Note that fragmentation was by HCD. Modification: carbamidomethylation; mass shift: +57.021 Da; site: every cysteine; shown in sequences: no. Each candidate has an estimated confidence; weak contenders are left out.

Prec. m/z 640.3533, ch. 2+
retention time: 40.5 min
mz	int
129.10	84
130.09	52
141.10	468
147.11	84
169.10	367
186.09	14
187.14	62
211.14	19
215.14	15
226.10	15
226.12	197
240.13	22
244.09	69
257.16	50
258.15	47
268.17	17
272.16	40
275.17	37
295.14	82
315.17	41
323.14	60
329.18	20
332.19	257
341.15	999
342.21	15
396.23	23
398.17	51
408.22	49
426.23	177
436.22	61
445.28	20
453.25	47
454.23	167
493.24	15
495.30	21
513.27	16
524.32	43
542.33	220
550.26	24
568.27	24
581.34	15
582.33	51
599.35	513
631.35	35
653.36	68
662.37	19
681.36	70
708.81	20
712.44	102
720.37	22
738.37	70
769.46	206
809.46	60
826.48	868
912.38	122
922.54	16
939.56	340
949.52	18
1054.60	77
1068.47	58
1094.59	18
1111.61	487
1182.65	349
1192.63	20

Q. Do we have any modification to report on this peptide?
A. Nope.

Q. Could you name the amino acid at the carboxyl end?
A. It is lysine (K).

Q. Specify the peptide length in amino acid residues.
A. Residue count: 14.

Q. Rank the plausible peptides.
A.
1. PAGDIGGLGPLGQK (prob. 99%)

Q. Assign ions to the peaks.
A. 147.11 y1, 275.17 y2, 332.19 y3, 445.28 y4, 542.33 y5, 599.35 y6, 712.44 y7, 769.46 y8, 826.48 y9, 939.56 y10, 1054.60 y11, 1111.61 y12, 1182.65 y13, 169.10 b2, 226.12 b3, 341.15 b4, 454.23 b5, 568.27 b7, 681.36 b8, 738.37 b9, 129.10 y1-H2O, 130.09 y1-NH3, 257.16 y2-H2O, 258.15 y2-NH3, 315.17 y3-NH3, 582.33 y6-NH3, 809.46 y9-NH3, 922.54 y10-NH3, 1094.59 y12-NH3, 323.14 b4-H2O, 436.22 b5-H2O, 493.24 b6-H2O, 550.26 b7-H2O, 720.37 b9-H2O, 141.10 a2, 426.23 a5, 653.36 a8, 631.35 prec-H2O 2+, 186.09 internal GQ, 211.14 internal PL, 244.09 internal AGD, 268.17 internal LGP, 396.23 internal PLGQ

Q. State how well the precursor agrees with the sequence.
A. Expected m/z 640.3539; deviation -0.9 ppm.